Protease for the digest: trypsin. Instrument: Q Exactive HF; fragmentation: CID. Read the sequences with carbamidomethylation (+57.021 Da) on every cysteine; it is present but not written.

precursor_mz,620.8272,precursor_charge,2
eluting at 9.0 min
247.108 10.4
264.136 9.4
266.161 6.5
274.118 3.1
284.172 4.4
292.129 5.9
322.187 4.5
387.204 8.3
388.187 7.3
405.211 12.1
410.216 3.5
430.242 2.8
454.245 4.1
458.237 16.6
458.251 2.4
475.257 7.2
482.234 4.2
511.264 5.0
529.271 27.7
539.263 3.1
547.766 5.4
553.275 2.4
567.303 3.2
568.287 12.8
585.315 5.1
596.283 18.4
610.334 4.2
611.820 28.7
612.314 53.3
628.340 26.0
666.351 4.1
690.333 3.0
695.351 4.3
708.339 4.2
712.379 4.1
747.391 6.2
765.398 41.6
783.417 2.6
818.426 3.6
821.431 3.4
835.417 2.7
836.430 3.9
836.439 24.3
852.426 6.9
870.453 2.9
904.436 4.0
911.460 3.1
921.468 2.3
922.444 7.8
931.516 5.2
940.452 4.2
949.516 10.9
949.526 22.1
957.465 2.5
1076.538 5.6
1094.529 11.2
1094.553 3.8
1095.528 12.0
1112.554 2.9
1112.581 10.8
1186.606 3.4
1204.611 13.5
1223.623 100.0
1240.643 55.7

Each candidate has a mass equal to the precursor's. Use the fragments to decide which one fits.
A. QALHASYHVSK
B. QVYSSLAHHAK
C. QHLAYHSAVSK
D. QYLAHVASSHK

Chosen: D (QYLAHVASSHK). In terms of matched b and y ions, the counts are 3 for A, 3 for B, 4 for C and 17 for D.

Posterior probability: 0.99
Ion assignments: 1240.643: parent; 612.314: parent-NH3 2+; 765.398: y(7); 611.820: parent-H2O 2+; 529.271: y(5); 628.340: y(6); 836.439: y(8); 949.526: y(9); 596.283: b(5)-NH3; 458.237: y(4); 405.211: b(3); 1095.528: b(10) isotope; 1094.529: b(10); 1112.581: y(10); 264.136: a(2); 387.204: b(3)-H2O; 388.187: b(3)-NH3; 475.257: y(9) 2+; 852.426: b(8)-H2O; 266.161: y(2)-H2O; 747.391: y(7)-H2O; 292.129: b(2); 1076.538: b(10)-H2O; 547.766: b(10) 2+; 931.516: y(9)-H2O; 511.264: y(5)-H2O; 322.187: internal-LAH; 284.172: y(2); 695.351: b(6)-NH3; 610.334: y(6)-H2O; 940.452: b(9)-NH3; 712.379: b(6); 1094.553: y(10)-H2O; 818.426: y(8)-H2O; 410.216: y(8)-NH3 2+; 274.118: b(2)-H2O; 539.263: b(10)-NH3 2+; 870.453: b(8); 783.417: b(7); 957.465: b(9)